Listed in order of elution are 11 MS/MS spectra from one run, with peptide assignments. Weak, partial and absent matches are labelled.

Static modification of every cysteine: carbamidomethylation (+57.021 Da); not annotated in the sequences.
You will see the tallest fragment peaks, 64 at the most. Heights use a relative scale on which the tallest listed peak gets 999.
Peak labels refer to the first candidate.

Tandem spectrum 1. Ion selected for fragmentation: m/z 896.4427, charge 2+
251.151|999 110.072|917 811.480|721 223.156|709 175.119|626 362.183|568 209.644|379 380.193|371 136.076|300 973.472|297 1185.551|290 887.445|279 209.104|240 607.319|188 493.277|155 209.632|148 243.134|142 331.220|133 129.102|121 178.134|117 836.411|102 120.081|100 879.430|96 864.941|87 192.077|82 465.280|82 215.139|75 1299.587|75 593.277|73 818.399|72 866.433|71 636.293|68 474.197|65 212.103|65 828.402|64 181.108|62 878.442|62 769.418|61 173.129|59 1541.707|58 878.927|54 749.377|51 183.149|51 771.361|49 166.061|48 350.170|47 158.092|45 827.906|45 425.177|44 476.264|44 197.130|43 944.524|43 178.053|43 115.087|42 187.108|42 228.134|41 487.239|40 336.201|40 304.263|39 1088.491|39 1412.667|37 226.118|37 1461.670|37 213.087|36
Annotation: y1 +R = 175.119, y4 +GML = 476.264, y5 +C = 636.293, y6 +I = 749.377, y7 +S = 836.411, y8 +H = 973.472, y8^2 = 487.239, y9 +D = 1088.491, y10 +P = 1185.551, y10^2 = 593.277, y11 +N = 1299.587, y12 +I = 1412.667, y13 +E = 1541.707, y13^2 = 771.361, y14^2 +L = 827.906, b2 +HL = 251.151, b3 +E = 380.193, b4 +I = 493.277, b5 +N = 607.319, y1-NH3 = 158.092, y7-H2O = 818.399, b3-H2O = 362.183, a2 = 223.156, a4 = 465.280, internal NP = 212.103, internal PD = 213.087, internal LE-CO = 215.139, internal IN = 228.134, internal LE = 243.134, imm. H = 110.072, y14^2 isotope = 828.402
Candidate peptides:
* HLEINPDHSICGMLR - probable, 90%
Chemical formula: C75H122N24O23S2; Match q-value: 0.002; Precursor neutral mass: 1790.871 Da

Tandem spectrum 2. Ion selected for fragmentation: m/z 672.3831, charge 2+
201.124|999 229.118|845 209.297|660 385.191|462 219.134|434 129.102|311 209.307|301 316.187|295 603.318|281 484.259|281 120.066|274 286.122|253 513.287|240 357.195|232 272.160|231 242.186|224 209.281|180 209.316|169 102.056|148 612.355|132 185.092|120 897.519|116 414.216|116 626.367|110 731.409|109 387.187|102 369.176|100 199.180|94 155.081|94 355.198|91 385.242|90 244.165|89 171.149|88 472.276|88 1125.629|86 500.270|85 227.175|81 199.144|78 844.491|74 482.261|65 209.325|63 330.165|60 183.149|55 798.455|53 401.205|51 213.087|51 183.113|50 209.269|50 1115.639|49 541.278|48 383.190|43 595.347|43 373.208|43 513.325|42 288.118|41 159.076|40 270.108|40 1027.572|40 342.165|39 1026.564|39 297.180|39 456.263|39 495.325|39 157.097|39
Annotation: y1 +T = 120.066, y2 +V = 219.134, y6 = 603.318, y7 +K = 731.409, y8 +L = 844.491, y11 +TGI = 1115.639, b2 +VE = 229.118, b3 +T = 330.165, b4 +G = 387.187, b5 +I = 500.270, b10 = 1026.564, b11 +V = 1125.629, y1-H2O = 102.056, b4-H2O = 369.176, b5-H2O = 482.261, b6-H2O = 595.347, a2 = 201.124, a5 = 472.276, internal ETG-H2O = 270.108, internal TGI = 272.160, internal PGM = 286.122, internal ETG = 288.118, internal PGMV = 385.191, internal TGIL = 385.242, internal ETGI = 401.205, internal KPGM = 414.216, internal PGMVV = 484.259, b10 isotope = 1027.572
Candidate peptides:
* VETGILKPGMVVT - secure, 99%
Chemical formula: C60H106N14O18S; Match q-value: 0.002; Precursor neutral mass: 1342.752 Da

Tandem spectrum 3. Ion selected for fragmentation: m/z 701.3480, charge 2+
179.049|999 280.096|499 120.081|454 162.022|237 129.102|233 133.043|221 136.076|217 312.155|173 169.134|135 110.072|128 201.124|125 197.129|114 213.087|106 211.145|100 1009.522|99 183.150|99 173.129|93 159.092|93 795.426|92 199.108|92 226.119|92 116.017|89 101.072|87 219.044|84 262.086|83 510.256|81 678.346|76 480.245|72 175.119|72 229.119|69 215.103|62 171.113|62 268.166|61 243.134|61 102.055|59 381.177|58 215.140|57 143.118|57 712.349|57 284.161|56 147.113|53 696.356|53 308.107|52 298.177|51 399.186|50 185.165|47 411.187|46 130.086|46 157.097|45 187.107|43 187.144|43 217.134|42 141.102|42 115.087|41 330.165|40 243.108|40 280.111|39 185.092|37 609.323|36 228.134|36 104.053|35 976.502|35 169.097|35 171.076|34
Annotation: y1 +C = 179.049, y2 +T = 280.096, b2 +VP = 197.129, b3 +T = 298.177, b5 +PD = 510.256, b6 +V = 609.323, b7 +S = 696.356, b8 +V = 795.426, b10 +VD = 1009.522, y2-H2O = 262.086, b7-H2O = 678.346, a2 = 169.134, internal PDV = 312.155, internal DLT = 330.165, internal PDVS = 399.186, internal PTPD = 411.187, imm. C(cam) = 133.043
Candidate peptides:
* VPTPDVSVVDLTC - secure, 99%
Chemical formula: C60H100N14O22S; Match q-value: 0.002; Precursor neutral mass: 1400.681 Da

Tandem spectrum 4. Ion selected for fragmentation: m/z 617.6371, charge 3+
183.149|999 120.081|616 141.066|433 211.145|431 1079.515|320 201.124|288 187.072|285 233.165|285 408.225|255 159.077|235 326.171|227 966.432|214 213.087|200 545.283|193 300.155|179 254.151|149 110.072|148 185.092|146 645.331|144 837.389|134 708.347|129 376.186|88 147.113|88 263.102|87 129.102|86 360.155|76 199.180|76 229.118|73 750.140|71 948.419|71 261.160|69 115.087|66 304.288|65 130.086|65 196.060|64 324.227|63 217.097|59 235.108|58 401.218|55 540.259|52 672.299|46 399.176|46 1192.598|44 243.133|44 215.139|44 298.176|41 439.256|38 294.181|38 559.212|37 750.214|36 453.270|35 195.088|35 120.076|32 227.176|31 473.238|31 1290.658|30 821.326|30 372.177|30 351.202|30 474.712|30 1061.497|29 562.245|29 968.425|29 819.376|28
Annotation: y1 +K = 147.113, y2 +F = 294.181, y3 +G = 351.202, y4 +G = 408.225, y5 +H = 545.283, y6 +Y = 708.347, y7 +E = 837.389, y8 +E = 966.432, y9 +I = 1079.515, y9^2 = 540.259, y10 +I = 1192.598, y11^2 +P = 645.331, b2 +AD = 187.072, b3 +L = 300.155, y1-H2O = 129.102, y1-NH3 = 130.086, y7-H2O = 819.376, y8-H2O = 948.419, y8-H2O^2 = 474.712, y9-H2O = 1061.497, a2 = 159.077, internal PI-CO = 183.149, internal DP-CO = 185.092, internal HG = 195.088, internal II-CO = 199.180, internal DL-CO = 201.124, internal PI = 211.145, internal DP = 213.087, internal IE-CO = 215.139, internal II = 227.176, internal DL = 229.118, internal LF-CO = 233.165, internal FD-CO = 235.108, internal IE = 243.133, internal LF = 261.160, internal FD = 263.102, internal PII = 324.227, internal DPI = 326.171, internal FDP = 360.155, internal IEE = 372.177, internal DLF = 376.186, internal HGGF = 399.176, internal DPII = 439.256, internal PIIE = 453.270, internal LFDP = 473.238, internal EEYH = 559.212, imm. H = 110.072, imm. F = 120.081
Candidate peptides:
* ADLFDPIIEEYHGGFK - secure, 99%
Chemical formula: C87H123N19O26; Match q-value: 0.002; Precursor neutral mass: 1849.889 Da

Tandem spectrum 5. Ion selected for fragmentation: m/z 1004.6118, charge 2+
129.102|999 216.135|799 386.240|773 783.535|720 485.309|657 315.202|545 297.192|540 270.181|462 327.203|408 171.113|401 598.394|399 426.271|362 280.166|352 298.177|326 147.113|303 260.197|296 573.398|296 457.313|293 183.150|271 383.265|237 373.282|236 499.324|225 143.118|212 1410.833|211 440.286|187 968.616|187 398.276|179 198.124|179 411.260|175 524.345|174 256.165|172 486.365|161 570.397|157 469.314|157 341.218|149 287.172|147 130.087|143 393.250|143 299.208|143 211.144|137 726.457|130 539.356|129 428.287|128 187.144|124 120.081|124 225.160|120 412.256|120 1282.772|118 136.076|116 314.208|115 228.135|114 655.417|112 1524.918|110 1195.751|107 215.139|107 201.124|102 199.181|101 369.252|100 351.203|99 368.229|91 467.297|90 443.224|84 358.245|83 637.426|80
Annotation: y1 +K = 147.113, y2 +L = 260.197, y3 +L = 373.282, y4 +L = 486.365, y5 +S = 573.398, y7 +PL = 783.535, y9 +GQ = 968.616, y12 +GGI = 1195.751, y13 +S = 1282.772, y15 +GA = 1410.833, b2 +SK = 216.135, b3 +V = 315.202, b4 +A = 386.240, b5 +V = 485.309, b6 +L = 598.394, b7 +G = 655.417, b8 +A = 726.457, y1-H2O = 129.102, y1-NH3 = 130.087, b2-H2O = 198.124, b3-H2O = 297.192, b3-NH3 = 298.177, b4-H2O = 368.229, b5-H2O = 467.297, a4 = 358.245, a5 = 457.313, a6 = 570.397, internal VA-CO = 143.118, internal VA = 171.113, internal PL-CO = 183.150, internal LS = 201.124, internal PL = 211.144, internal GGI = 228.135, internal VAV = 270.181, internal KVA = 299.208, internal LSL = 314.208, internal AVLG = 341.218, internal VAVL = 383.265, internal KVAV = 398.276, internal PLSL = 411.260, internal PLSLL = 524.345, internal PLSLLL = 637.426
Candidate peptides:
* SKVAVLGASGGIGQPLSLLLK - secure, 99%
Chemical formula: C91H162N24O26; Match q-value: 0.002; Precursor neutral mass: 2007.209 Da

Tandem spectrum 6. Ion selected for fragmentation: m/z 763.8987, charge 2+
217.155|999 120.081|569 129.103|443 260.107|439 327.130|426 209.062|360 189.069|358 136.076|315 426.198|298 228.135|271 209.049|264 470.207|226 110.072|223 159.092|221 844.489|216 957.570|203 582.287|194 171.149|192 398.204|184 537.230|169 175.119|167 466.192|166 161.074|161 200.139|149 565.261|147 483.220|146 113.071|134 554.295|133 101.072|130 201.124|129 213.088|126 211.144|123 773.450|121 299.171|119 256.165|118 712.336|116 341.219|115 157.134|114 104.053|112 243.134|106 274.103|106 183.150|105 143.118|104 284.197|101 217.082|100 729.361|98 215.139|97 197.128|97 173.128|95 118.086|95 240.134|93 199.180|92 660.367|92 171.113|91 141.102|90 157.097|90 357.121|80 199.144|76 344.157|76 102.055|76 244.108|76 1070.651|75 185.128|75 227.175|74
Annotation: y1 +V = 118.086, y2 +V = 217.155, b2 +GM = 189.069, b3 +A = 260.107, b7 = 729.361, y2-H2O = 199.144, b5-NH3 = 470.207, b7-NH3 = 712.336, a2 = 161.074, internal VGV = 256.165, internal ALN = 299.171, internal PDN = 327.130, internal LNL = 341.219, internal PDNV = 426.198, internal PDNVG = 483.220, internal PDNVGV = 582.287, imm. E = 102.055, imm. M = 104.053
Candidate peptides:
* GMALNLEPDNVGVVV - favoured, 70%
* anything else - outside chance, 30%
Precursor neutral mass: 1525.783 Da

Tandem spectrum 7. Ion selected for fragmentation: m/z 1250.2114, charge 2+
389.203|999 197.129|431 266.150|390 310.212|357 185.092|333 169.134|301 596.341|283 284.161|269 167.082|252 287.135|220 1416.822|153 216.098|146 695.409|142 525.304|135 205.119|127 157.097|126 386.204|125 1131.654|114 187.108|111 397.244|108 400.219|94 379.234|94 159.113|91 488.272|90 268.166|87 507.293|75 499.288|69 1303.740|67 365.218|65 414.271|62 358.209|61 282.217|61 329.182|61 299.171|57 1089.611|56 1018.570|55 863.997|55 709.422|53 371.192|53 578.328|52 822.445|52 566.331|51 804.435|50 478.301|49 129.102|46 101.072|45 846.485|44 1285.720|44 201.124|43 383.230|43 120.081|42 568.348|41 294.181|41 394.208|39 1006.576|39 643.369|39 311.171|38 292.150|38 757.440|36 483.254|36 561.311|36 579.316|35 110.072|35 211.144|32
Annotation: y2 +VS = 205.119, y3 +S = 292.150, y4 +P = 389.203, y5 +V = 488.272, b2 +VS = 187.108, b4 +VP = 383.230, b8 = 709.422, b9 +H = 846.485, b12 +SGV = 1089.611, b14 +TI = 1303.740, b15 +I = 1416.822, b16^2 +P = 757.440, b21^2 = 1006.576, y4-H2O = 371.192, b3-H2O = 268.166, b4-H2O = 365.218, b14-H2O = 1285.720, b14-H2O^2 = 643.369, a2 = 159.113, internal SVP-H2O = 266.150, internal SVP = 284.161, internal SQA = 287.135, internal QAV = 299.171, internal PVI = 310.212, internal ISQ-H2O = 311.171, internal ISQ = 329.182, internal SQAV = 386.204, internal PVIS = 397.244, internal ISQA = 400.219, internal PVISQ = 525.304, internal PVIGGH = 561.311, internal PVISQA = 596.341, imm. Q = 101.072, imm. H = 110.072
Candidate peptides:
* VSVPVIGGHSGVTIIPVISQAVPSVS - probable, 90%
Chemical formula: C113H191N29O34; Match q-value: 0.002; Precursor neutral mass: 2498.408 Da

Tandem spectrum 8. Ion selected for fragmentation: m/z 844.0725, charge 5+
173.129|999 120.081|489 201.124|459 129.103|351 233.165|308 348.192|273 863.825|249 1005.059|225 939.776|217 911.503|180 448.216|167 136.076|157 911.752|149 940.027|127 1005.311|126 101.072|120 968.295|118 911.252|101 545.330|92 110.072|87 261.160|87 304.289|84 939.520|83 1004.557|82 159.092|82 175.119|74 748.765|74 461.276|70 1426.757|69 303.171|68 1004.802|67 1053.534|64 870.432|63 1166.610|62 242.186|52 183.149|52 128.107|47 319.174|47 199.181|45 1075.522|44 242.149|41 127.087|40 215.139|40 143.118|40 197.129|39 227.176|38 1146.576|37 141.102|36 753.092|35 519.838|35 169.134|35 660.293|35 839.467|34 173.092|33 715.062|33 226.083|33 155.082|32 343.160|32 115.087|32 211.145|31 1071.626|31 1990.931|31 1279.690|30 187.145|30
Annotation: y1 +R = 175.119, y3 +GS = 319.174, y4 +E = 448.216, y6 +PD = 660.293, y8 +PL = 870.432, y10 +YI = 1146.576, y23^3 = 863.825, b2 +TV = 201.124, b3 +F = 348.192, b4 +I = 461.276, a2 = 173.129, internal PG-CO = 127.087, internal PG = 155.082, internal AT = 173.092, internal IP-CO = 183.149, internal II-CO = 199.181, internal IP = 211.145, internal II = 227.176, internal FI-CO = 233.165, internal QL = 242.149, internal FI = 261.160, imm. Q = 101.072, imm. F = 120.081, imm. Y = 136.076
Candidate peptides:
* TVFIIGATNRPDIIDPAILRPGRLDQLIYIPLPDEGSR as its M+1 isotope - probable, 90%
Chemical formula: C191H312N52O55; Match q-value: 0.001; Precursor neutral mass: 4215.326 Da (M+1 peak)

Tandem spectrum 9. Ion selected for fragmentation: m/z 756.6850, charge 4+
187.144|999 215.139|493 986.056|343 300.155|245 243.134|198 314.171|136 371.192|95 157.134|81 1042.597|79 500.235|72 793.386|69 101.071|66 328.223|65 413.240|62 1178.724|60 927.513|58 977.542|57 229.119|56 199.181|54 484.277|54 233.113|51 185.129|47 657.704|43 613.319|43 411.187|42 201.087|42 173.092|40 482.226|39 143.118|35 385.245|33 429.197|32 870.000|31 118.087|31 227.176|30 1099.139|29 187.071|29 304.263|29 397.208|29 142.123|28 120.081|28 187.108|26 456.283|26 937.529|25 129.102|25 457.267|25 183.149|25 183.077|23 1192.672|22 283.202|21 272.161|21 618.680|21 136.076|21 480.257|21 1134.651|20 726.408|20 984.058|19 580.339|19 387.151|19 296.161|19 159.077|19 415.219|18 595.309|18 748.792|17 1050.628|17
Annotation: y1 +V = 118.087, y2 +D = 233.113, y9 = 1050.628, y10 +K = 1178.724, y16^2 = 937.529, y17^2 +P = 986.056, y17^3 = 657.704, y18^2 +I = 1042.597, y19^2 +I = 1099.139, y20^2 +A = 1134.651, b2 +TL = 215.139, b3 +I = 328.223, b4 +E = 457.267, y17-NH3^2 = 977.542, a2 = 187.144, internal AL-CO = 157.134, internal DA-CO = 159.077, internal EA-CO = 173.092, internal EA-H2O = 183.077, internal AL = 185.129, internal DA = 187.071, internal LI-CO = 199.181, internal EA = 201.087, internal LI = 227.176, internal LD = 229.119, internal IE = 243.134, internal IEA-H2O = 296.161, internal ALD = 300.155, internal IEA = 314.171, internal ALDA = 371.192, internal LDAI = 413.240, internal EALD = 429.197, internal PPER = 480.257, imm. Q = 101.071
Candidate peptides:
* TLIEALDAIIPPERPTDKPLRLPLQDV - probable, 90%
Chemical formula: C137H231N35O41; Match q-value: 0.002; Precursor neutral mass: 3022.711 Da

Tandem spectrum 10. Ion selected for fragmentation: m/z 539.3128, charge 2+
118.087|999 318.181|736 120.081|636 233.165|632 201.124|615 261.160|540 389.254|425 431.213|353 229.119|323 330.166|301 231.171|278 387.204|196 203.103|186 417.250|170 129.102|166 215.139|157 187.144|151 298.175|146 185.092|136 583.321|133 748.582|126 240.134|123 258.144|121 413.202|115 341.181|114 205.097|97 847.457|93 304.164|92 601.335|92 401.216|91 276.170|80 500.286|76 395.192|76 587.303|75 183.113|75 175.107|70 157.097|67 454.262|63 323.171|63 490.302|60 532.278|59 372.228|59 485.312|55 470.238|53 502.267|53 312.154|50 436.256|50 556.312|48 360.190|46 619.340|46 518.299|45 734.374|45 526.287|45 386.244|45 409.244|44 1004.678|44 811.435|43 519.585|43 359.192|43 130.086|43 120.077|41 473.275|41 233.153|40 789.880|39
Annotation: y1 +V = 118.087, y2 +I = 231.171, b2 +LF = 261.160, b3 +G = 318.181, b4 +V = 417.250, b5 +T = 518.299, b6 +T = 619.340, b8 +LD = 847.457, b5-H2O = 500.286, b6-H2O = 601.335, a2 = 233.165, a4 = 389.254, a5 = 490.302, internal GV-CO = 129.102, internal GV = 157.097, internal TT-CO = 175.107, internal VT-H2O = 183.113, internal TT-H2O = 185.092, internal TL-CO = 187.144, internal VT = 201.124, internal TT = 203.103, internal FG = 205.097, internal TL = 215.139, internal LD = 229.119, internal GVT-H2O = 240.134, internal GVT = 258.144, internal FGV = 304.164, internal TLD-H2O = 312.154, internal TLD = 330.166, internal GVTT = 359.192, internal TTLD = 431.213, imm. F = 120.081
Candidate peptides:
* LFGVTTLDIV - secure, 99%
Chemical formula: C51H84N10O15; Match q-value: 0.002; Precursor neutral mass: 1076.611 Da

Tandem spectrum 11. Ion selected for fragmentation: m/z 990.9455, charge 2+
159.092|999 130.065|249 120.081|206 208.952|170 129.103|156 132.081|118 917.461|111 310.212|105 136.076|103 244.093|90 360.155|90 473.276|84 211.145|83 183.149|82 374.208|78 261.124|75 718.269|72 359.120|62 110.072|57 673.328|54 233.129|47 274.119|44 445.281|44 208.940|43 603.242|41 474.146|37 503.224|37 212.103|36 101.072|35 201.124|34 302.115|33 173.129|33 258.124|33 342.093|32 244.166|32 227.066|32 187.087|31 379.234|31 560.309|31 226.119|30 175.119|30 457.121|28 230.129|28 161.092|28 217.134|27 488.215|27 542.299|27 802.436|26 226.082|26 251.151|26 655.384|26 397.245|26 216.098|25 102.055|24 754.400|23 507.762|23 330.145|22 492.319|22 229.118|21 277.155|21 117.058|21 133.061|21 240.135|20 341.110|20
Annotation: y2 +AA = 161.092, b2 +YP = 261.124, b3 +I = 374.208, b4 +V = 473.276, b5 +S = 560.309, b7 +IE = 802.436, b8 +D = 917.461, b5-H2O = 542.299, b6-H2O = 655.384, a2 = 233.129, a4 = 445.281, internal SI-CO = 173.129, internal PI-CO = 183.149, internal SI = 201.124, internal PI = 211.145, internal DQ-CO = 216.098, internal WA-CO = 230.129, internal DQ = 244.093, internal WA = 258.124, internal DW-CO = 274.119, internal DW = 302.115, internal PIV = 310.212, internal DQD = 359.120, internal DPF = 360.155, internal PIVS = 397.245, internal DQDD = 474.146, internal PFDQ = 488.215, internal PFDQD = 603.242, internal PFDQDD = 718.269, imm. Q = 101.072, imm. E = 102.055, imm. F = 120.081, imm. Y = 136.076, imm. W = 159.092
Candidate peptides:
* YPIVSIEDPFDQDDWAA - probable, 90%
Chemical formula: C91H125N19O31; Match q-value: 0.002; Precursor neutral mass: 1979.876 Da

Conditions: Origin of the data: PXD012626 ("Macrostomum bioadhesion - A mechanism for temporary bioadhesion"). Sample species: Macrostomum lignano. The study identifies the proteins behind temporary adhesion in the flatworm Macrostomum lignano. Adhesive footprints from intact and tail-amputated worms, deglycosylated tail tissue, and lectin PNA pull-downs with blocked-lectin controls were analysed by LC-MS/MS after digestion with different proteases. Conditions of this sample: strain: DV1. The enzyme used for digestion was trypsin. Fragmentation: HCD; instrument: Q Exactive.